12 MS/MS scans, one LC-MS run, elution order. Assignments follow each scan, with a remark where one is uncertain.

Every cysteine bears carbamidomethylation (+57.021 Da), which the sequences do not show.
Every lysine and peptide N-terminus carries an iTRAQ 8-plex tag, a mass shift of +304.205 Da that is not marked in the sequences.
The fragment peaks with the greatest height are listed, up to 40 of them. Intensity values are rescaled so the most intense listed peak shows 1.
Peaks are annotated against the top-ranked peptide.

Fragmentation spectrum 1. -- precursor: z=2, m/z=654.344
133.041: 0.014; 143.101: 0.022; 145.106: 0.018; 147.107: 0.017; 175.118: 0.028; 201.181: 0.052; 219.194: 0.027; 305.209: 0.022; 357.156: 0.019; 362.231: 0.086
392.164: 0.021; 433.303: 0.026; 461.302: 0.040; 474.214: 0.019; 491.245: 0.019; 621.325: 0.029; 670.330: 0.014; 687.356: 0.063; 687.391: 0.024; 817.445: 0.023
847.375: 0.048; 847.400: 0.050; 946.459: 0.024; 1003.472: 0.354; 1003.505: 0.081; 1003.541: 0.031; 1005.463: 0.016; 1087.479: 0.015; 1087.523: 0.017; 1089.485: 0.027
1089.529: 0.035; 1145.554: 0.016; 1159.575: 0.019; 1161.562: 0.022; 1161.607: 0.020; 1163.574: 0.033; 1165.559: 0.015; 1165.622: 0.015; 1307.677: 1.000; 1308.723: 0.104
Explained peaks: 133.04 immonium C(cam), 175.12 y1, 305.21 tag ion, 362.23 b1, 392.16 y3, 433.30 a2, 461.30 b2, 474.21 y4-NH3, 491.25 y4, 621.33 b3, 670.33 y6-NH3, 687.36 y6, 817.45 b5, 847.40 y7, 946.46 y8, 1307.68 precursor
Shortlist:
1) GVCPVVGCR (99%)
Molecular formula: C47[13C]7H94N17[15N]O15S2 | Theoretical neutral mass: 1306.6793 Da | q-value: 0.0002

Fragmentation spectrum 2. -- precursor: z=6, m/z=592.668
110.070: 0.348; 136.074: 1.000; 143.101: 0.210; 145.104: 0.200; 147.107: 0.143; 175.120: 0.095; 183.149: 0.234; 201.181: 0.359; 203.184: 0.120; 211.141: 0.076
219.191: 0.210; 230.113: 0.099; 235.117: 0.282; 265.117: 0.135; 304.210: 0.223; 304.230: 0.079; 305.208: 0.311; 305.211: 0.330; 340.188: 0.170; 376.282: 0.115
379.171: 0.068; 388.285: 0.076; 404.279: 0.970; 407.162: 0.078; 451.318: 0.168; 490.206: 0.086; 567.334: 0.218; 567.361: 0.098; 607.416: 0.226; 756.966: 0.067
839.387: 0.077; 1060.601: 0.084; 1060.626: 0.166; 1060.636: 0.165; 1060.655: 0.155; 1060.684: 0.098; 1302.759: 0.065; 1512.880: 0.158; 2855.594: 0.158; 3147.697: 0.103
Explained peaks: 110.07 immonium H, 136.07 immonium Y, 175.12 y1, 183.15 internal PI-CO, 211.14 internal PI, 235.12 internal HP, 304.21 y2^2, 305.21 tag ion, 376.28 a1, 404.28 b1, 407.16 internal GPDH, 607.42 y2, 1060.64 y6, 1302.76 y8, 2855.59 y20, 3147.70 y22
Shortlist:
1) VYEGPDHPHAAQKPIELPIQDKR (90%)
Molecular formula: C139[13C]21H256N43[15N]3O44 | Theoretical neutral mass: 3549.9824 Da | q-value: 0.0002

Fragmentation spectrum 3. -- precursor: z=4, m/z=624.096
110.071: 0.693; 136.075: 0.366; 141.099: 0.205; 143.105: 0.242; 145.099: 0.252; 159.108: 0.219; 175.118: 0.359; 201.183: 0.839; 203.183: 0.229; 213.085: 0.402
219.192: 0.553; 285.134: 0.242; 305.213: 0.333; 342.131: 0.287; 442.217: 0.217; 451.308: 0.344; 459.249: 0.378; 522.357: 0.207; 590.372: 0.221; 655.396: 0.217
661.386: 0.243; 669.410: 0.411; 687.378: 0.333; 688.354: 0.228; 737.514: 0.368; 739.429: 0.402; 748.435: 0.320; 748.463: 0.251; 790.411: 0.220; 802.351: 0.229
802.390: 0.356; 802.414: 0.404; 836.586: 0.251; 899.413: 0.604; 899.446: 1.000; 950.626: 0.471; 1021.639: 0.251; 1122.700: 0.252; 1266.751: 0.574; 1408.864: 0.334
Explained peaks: 110.07 immonium H, 175.12 y1, 285.13 internal FH, 305.21 tag ion, 342.13 internal PDE, 442.22 y3-NH3, 459.25 y3, 669.41 b8^2, 737.51 b1, 739.43 b10-H2O^2, 748.44 b10^2, 802.39 y6, 836.59 b2, 899.45 y7, 950.63 b3, 1122.70 b5, 1266.75 b7, 1408.86 b9
Shortlist:
1) KVNATSGAASVPDEVFHR (99%)
Molecular formula: C95[13C]14H177N31[15N]2O33 | Theoretical neutral mass: 2492.3597 Da | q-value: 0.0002

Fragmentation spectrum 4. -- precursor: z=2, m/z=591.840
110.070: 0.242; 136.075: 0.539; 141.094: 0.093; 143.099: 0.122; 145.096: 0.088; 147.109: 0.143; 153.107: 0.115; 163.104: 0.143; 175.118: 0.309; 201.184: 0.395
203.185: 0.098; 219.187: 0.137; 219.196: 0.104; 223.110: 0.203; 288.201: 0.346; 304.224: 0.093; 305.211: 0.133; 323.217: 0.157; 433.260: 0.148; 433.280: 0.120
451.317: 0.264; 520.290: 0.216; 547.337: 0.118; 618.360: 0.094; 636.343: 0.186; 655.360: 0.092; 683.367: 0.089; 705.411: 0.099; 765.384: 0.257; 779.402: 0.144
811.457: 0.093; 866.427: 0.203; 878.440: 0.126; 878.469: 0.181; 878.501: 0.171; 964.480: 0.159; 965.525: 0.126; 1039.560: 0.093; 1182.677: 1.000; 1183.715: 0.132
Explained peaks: 175.12 y1, 305.21 tag ion, 547.34 b2, 636.34 y6, 705.41 b4, 765.38 y7, 1182.68 precursor
Shortlist:
1) IEASVGFR (45%)
2) IESNFLR (40%)

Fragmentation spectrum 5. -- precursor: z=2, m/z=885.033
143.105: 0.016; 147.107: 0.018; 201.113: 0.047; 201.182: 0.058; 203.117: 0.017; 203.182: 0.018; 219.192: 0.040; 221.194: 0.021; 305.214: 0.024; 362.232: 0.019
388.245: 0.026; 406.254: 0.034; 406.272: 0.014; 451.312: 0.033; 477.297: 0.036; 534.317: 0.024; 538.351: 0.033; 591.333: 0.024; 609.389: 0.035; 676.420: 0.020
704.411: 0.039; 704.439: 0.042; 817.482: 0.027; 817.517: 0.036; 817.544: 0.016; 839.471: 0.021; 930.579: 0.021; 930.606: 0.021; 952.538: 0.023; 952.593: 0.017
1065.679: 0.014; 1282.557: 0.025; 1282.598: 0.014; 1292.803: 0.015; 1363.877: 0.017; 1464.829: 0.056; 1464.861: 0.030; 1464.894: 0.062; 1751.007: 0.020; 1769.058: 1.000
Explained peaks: 406.25 b1, 451.31 y1, 477.30 b2, 534.32 b3, 538.35 y2, 591.33 b4, 609.39 y3, 676.42 a5, 704.41 b5, 817.52 b6, 839.47 y5, 930.58 b7, 952.54 y6, 1769.06 precursor
Shortlist:
1) TAGGLLLTEASK (99%)
Molecular formula: C64[13C]14H137N19[15N]2O24 | Theoretical neutral mass: 1768.0556 Da | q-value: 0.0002 | Source protein: 20 kDa chaperonin, chloroplastic (Ahy_B03g065281, A0A445A189)

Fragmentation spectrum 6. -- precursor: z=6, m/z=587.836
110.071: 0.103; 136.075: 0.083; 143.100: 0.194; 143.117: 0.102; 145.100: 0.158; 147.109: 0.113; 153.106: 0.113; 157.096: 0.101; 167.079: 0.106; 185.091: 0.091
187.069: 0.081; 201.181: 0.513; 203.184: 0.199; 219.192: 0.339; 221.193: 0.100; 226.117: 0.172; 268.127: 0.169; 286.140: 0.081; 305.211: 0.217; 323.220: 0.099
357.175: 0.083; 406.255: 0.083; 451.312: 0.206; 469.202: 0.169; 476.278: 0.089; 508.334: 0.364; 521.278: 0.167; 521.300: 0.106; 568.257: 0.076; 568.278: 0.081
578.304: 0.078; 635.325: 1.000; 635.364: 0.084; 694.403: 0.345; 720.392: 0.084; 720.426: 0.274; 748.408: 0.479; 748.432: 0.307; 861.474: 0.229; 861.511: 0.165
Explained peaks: 305.21 tag ion, 357.18 internal PSTA, 406.26 b1, 451.31 y1, 469.20 internal PQGGE, 508.33 y2, 521.28 b2, 578.30 b3, 635.33 b4, 694.40 y4, 748.41 b5, 861.51 b6
Shortlist:
1) TDGGILLPSTAQTKPQGGEVVAVGEGK (90%)
Molecular formula: C133[13C]21H261N40[15N]3O49 | Theoretical neutral mass: 3520.9869 Da | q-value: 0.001

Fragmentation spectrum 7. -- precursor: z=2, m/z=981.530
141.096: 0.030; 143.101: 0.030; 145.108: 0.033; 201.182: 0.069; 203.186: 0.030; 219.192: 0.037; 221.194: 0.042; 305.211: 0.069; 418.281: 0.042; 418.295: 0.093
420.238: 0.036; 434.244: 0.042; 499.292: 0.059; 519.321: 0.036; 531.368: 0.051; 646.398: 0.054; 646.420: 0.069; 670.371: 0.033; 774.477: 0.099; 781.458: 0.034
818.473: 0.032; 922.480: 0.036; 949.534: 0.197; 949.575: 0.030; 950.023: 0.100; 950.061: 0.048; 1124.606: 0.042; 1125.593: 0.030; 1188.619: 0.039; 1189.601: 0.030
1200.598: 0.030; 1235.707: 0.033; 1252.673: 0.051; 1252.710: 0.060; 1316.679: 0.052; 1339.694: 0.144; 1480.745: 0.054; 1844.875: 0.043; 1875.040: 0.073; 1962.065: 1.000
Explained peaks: 646.42 b3, 774.48 b4, 1188.62 y10, 1252.67 y11-CH4SO, 1316.68 y11
Shortlist:
1) ILDQPGQQTIM(+15.99)LER (60%)

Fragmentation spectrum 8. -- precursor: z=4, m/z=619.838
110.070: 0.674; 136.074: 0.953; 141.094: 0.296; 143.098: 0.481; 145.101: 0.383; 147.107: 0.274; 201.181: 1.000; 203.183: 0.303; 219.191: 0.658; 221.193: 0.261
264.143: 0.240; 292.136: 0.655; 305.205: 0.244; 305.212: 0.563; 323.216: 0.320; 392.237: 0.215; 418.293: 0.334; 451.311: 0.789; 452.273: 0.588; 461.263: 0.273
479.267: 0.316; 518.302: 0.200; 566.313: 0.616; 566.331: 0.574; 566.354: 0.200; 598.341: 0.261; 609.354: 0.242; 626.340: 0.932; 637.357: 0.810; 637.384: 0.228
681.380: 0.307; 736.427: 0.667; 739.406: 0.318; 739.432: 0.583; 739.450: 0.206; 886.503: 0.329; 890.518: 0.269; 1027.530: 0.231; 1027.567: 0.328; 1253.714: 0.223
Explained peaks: 110.07 immonium H, 305.21 tag ion, 451.31 y1, 452.27 b1, 566.33 b2, 566.35 y2, 637.36 b3, 681.38 y3, 736.43 b4, 890.52 b6, 1027.57 b7, 1253.71 b9
Shortlist:
1) FNAVPGHILIDQGEDDK (99%)
Molecular formula: C96[13C]14H174N28[15N]2O34 | Theoretical neutral mass: 2475.3219 Da | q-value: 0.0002

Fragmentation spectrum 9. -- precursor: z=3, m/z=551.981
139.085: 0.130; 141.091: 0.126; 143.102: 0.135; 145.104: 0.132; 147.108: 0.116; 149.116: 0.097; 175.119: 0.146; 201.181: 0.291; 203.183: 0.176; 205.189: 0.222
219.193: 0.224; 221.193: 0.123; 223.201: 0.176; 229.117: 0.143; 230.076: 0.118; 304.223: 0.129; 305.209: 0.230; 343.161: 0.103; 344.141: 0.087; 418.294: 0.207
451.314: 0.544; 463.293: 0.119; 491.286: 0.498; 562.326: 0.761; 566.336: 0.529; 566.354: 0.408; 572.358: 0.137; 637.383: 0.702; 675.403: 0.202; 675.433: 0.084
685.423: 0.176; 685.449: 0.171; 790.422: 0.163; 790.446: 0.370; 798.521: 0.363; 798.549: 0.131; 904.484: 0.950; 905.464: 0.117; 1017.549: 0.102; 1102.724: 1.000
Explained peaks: 229.12 internal LD, 230.08 internal DN, 305.21 tag ion, 343.16 internal LDN, 451.31 y1, 463.29 a1, 491.29 b1, 562.33 b2, 566.35 y2, 637.38 y3, 675.40 b3, 790.45 b4, 904.48 b5, 1017.55 b6
Shortlist:
1) WALDNLADK (99%)
Molecular formula: C61[13C]14H120N18[15N]2O21 | Theoretical neutral mass: 1652.9347 Da | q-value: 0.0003 | Source protein: UspA domain-containing protein (Ahy_A04g019444, A0A445DFY6)

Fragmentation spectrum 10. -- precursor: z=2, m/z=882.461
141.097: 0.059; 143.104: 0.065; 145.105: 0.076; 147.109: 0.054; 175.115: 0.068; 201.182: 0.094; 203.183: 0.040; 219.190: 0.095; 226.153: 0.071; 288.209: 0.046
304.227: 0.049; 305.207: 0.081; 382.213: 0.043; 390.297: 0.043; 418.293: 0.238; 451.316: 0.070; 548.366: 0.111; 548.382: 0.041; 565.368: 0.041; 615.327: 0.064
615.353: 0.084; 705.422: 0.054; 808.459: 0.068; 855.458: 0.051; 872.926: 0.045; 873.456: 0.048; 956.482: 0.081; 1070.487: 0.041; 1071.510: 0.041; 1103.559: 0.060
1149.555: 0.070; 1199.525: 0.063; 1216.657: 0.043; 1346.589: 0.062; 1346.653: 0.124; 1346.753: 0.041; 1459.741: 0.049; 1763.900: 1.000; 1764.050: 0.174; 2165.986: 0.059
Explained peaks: 175.12 y1, 305.21 tag ion, 390.30 a1, 418.29 b1, 565.37 b2, 615.33 y5, 1070.49 y9, 1149.56 b7, 1199.53 y10, 1346.59 y11
Shortlist:
1) IFENPEDFVGHR (90%)
Molecular formula: C73[13C]7H118N21[15N]O23 | Theoretical neutral mass: 1762.8945 Da | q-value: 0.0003 | Source protein: Allene oxide synthase (Ahy_B03g068169, A0A445A908)

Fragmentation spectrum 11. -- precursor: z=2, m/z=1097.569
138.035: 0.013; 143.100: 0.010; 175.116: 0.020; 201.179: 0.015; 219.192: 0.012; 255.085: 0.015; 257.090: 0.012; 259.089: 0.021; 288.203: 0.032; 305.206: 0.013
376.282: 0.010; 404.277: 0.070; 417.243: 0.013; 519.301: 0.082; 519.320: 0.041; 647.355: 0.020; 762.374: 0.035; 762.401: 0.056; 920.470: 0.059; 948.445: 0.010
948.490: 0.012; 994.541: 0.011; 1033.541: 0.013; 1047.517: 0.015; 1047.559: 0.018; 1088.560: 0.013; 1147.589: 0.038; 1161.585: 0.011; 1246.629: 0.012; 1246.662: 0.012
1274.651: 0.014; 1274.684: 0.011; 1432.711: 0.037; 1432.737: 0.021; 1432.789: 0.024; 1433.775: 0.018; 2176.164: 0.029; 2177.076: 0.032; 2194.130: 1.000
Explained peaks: 175.12 y1, 288.20 y2, 376.28 a1, 404.28 b1, 417.24 y3, 519.30 b2, 647.36 b3, 762.40 b4, 920.47 y8, 948.49 b5, 1033.54 y9, 1047.56 b6, 1088.56 precursor-H2O^2, 1147.59 y10, 1161.59 b7, 1246.66 y11, 1274.68 b8, 1432.74 y12, 2194.13 precursor
Shortlist:
1) VDQDWVNISSSLEEIR (99%)
Molecular formula: C88[13C]7H152N25[15N]O33 | Theoretical neutral mass: 2193.1220 Da | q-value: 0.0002

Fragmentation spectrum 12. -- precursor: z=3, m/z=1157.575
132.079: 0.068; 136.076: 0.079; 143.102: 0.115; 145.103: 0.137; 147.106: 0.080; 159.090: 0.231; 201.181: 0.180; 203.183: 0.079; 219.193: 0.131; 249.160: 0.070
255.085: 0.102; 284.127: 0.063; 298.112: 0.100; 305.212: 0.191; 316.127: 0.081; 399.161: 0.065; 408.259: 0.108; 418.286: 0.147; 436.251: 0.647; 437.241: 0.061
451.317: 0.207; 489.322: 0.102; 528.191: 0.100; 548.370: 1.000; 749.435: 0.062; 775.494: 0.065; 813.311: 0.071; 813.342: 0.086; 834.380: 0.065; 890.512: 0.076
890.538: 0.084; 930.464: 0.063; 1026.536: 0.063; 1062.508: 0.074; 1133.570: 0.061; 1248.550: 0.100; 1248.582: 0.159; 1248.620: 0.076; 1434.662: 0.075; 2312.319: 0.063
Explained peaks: 136.08 immonium Y, 159.09 immonium W, 305.21 tag ion, 316.13 internal EW, 408.26 a1, 436.25 b1, 451.32 y1, 528.19 internal PGEDE, 548.37 y2, 775.49 y4, 890.51 y5, 1062.51 b7, 1248.58 b9, 1434.66 b10
Shortlist:
1) MPGEDEVADWQGQEWELYLDNLPK (90%)
Molecular formula: C142[13C]14H232N36[15N]2O49S | Theoretical neutral mass: 3469.6961 Da | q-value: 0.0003

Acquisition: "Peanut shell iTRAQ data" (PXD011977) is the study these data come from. The sample is from Arachis hypogaea. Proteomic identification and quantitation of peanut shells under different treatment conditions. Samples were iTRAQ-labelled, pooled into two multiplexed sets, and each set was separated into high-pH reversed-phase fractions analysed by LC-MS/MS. Conditions of this sample: run type: fraction series; material: shell; extract: high-pH reversed-phase peptide fraction; itraq channels: mixed treatment conditions. Cleavage enzyme: trypsin. The spectra were recorded on TripleTOF 5600.